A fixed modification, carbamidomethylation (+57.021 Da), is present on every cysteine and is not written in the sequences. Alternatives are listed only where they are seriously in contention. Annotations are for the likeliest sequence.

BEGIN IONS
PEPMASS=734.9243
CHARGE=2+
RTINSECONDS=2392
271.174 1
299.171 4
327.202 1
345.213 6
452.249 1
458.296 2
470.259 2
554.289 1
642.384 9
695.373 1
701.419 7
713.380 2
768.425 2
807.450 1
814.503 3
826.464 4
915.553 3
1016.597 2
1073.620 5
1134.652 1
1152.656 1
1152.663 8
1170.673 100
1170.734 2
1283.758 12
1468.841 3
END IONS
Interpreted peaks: y12 (1170.673), y13 (1283.758), y13++ (642.384), y12-H2O (1152.663), y7 (701.419), y3 (345.213), y11 (1073.620), b3 (299.171), y8 (814.503), y9 (915.553), precursor (1468.841), y4 (458.296), y10 (1016.597), internal PGTTL (470.259), b8 (768.425), y3-H2O (327.202), b6 (554.289), a3 (271.174)
Shortlist:
1) ANIPGTTLGSVLPTK, very high
Mods: none | Molecular formula: C65H113N17O21 | Precursor mass error: +3.0 ppm | Share of listed intensity explained: 93% | Organism: Caulobacter vibrioides | Observed mass: 1467.834 Da | Residues whose order the peaks leave open: A1-N2, G9-V11, P13-K15

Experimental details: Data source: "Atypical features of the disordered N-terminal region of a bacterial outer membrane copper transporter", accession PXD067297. Species: Caulobacter vibrioides NA1000. Conditions of this sample: strain: NA1000; medium: PYE. Enzyme: trypsin. The data come from timsTOF Pro.